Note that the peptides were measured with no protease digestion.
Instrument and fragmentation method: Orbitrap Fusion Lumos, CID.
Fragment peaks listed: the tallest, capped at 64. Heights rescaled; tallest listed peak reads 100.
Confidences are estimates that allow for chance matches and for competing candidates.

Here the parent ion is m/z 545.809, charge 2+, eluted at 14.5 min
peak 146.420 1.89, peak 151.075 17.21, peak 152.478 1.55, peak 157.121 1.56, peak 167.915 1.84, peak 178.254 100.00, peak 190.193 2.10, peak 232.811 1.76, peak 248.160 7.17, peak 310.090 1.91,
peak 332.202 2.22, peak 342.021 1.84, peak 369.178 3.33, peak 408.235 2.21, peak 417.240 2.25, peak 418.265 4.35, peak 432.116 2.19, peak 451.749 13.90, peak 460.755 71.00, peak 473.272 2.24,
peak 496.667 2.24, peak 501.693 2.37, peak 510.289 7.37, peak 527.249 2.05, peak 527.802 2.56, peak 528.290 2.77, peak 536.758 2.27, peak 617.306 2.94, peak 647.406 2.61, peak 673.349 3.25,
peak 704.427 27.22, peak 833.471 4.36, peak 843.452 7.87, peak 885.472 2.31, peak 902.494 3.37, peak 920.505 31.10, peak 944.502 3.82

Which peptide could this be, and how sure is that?
* AVSEGTKAVTK | high

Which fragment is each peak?
248.160 -> y2, 369.178 -> b4-H2O, 408.235 -> y8-H2O++, 417.240 -> y8++, 418.265 -> y4, 451.749 -> y9-H2O++, 460.755 -> y9++, 510.289 -> y10++, 527.249 -> b6-H2O, 647.406 -> y6, 673.349 -> b7, 704.427 -> y7, 833.471 -> y8, 843.452 -> b9, 902.494 -> y9-H2O, 920.505 -> y9, 944.502 -> b10